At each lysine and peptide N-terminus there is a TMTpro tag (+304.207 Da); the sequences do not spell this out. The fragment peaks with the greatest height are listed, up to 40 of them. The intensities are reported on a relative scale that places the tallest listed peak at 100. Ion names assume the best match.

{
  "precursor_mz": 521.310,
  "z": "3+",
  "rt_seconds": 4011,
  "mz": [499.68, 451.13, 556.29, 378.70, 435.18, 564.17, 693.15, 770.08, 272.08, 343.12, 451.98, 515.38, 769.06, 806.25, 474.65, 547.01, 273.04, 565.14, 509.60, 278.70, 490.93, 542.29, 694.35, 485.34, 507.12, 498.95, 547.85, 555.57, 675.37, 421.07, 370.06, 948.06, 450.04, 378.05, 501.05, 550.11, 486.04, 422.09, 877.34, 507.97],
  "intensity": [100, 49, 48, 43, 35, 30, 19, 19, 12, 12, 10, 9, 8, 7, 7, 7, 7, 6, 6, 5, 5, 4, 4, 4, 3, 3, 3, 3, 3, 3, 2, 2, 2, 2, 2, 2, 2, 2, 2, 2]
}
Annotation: 451.13 y1, 564.17 y2, 693.15 y3, 806.25 y4, 877.34 y5, 278.70 b2^2, 343.12 b3^2, 378.70 b4^2, 435.18 b5^2, 499.68 b6^2, 675.37 y3-H2O, 556.29 b7^2 or b2, 515.38 precursor-H2O^3, 451.98 y1 M+1, 565.14 y2 M+1
Assignment: NHEALEIK [0.99]
Molecular formula: C57[13C]14H118N14[15N]4O20
Calculated mass: 1560.9121 Da
Matched intensity: 77%
Bond coverage: 6 of 7
Precursor neutral mass: 1560.908 Da

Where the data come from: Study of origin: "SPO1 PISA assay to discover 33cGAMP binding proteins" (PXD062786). The origin of the sample is Bacillus phage SPO1. The sample: material: phage-infected cell lysate; extract: soluble protein after heat treatment (PISA); multiplexed conditions: buffer control, 3′3′-cGAMP 200 µM, 3′3′-cGG 200 µM; heat gradient 48–58 °C. Peptides were produced with trypsin as the protease. Spectra from Orbitrap Eclipse, fragmentation method CID. The fragment scans are low resolution (about ±0.5 m/z).